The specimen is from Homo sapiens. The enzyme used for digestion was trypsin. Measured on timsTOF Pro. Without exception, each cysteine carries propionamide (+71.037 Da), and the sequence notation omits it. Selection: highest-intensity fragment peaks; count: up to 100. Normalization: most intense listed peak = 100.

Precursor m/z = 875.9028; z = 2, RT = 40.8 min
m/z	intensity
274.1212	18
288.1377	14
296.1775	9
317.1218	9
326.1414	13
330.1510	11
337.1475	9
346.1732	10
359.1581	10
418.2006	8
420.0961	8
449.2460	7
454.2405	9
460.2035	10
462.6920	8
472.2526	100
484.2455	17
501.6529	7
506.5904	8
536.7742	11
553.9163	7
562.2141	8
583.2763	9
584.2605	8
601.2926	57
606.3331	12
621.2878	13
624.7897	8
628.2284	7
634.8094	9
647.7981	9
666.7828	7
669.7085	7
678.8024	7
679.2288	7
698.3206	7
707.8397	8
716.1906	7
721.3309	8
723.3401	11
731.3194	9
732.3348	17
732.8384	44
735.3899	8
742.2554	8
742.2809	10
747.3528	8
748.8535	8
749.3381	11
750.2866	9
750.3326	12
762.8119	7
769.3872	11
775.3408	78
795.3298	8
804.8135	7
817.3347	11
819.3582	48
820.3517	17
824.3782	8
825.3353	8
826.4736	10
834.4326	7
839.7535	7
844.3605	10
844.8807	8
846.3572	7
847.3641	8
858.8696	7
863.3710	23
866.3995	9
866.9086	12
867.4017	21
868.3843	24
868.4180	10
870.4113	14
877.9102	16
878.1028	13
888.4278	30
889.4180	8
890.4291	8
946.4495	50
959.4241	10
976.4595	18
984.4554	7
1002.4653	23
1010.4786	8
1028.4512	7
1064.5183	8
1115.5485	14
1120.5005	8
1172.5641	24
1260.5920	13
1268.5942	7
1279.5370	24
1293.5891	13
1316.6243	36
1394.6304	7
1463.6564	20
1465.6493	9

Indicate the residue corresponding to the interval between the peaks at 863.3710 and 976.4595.
The step is 113.0885; leucine or isoleucine (L/I) has residue mass 113.0841 and matches it.

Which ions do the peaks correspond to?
[(288.14, "b2"), (454.24, "y4-H2O"), (472.25, "y4"), (583.28, "y5-H2O"), (584.26, "y5-NH3"), (601.29, "y5"), (731.32, "b7-H2O"), (732.33, "y13 2+"), (749.34, "b7"), (775.34, "y6"), (819.36, "y14 2+"), (846.36, "b8-NH3"), (863.37, "b8"), (870.41, "y7-H2O"), (888.43, "y7"), (959.42, "b9-NH3"), (976.46, "b9"), (984.46, "y8-H2O"), (1002.47, "y8"), (1115.55, "y9"), (1172.56, "y10"), (1279.54, "b11"), (1316.62, "y12"), (1463.66, "y13")]

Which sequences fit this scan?
LCM[Oxidation]GSGLNLCEPNNK (confidence 0.99)